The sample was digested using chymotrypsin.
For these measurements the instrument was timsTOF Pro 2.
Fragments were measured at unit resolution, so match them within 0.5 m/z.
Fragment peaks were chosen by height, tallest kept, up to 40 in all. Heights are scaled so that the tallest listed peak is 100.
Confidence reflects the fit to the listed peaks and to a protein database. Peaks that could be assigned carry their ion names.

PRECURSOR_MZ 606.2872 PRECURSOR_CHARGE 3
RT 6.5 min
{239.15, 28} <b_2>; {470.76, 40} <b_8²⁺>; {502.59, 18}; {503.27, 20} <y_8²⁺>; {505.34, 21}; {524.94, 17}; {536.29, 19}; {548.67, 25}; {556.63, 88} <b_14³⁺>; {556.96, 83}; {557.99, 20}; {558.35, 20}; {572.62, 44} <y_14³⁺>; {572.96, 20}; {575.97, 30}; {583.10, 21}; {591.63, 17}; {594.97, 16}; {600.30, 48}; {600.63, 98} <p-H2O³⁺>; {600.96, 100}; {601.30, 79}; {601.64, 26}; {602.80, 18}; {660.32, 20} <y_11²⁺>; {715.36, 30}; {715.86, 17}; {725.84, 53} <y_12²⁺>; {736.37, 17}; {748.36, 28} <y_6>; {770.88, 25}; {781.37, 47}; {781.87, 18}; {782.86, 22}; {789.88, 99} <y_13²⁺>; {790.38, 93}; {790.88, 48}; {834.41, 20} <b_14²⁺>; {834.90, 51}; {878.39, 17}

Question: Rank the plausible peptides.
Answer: THKMEANKENREAQM
Assignment confidence: 0.99

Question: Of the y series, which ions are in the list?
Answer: y6, y8, y11, y12, y13 and y14.